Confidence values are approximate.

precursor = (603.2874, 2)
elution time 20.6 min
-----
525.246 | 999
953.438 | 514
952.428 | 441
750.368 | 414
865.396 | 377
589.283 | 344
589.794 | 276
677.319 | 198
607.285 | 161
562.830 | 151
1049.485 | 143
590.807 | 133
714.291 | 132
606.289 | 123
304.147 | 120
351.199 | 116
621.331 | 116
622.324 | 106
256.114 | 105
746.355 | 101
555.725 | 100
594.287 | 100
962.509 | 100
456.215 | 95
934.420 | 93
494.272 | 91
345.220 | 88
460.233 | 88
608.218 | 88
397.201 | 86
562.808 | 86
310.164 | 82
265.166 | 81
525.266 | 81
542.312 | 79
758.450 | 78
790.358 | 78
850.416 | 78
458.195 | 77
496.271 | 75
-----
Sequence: K[Formyl]PSDEEFAVR
Confidence in the match: leaning, 75%
Lower-ranked matches: [Formyl]-KPSDEEFAVR [doubtful, 15%]
Same sequence; the site is what is uncertain.
Measured neutral mass: 1204.560 Da
Peak identities, assuming the first: 345.220 [y3], 456.215 [b4], 458.195 [b8-NH3^2], 525.246 [y9^2], 594.287 [precursor-H2O^2], 621.331 [y5], 714.291 [b6], 750.368 [y6], 865.396 [y7], 934.420 [y8-H2O], 952.428 [y8], 953.438 [y8 M+1], 1049.485 [y9]

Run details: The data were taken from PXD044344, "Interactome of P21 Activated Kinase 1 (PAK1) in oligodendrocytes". The biological material was derived from Rattus norvegicus. Experimental condition: material: primary oligodendrocyte culture cells; treatment: anti-PAK1 immunoprecipitation; time: 4 days in vitro; extract: PAK1 immunoprecipitate, in-gel trypsin digest. enzyme=trypsin. Measured on timsTOF Pro.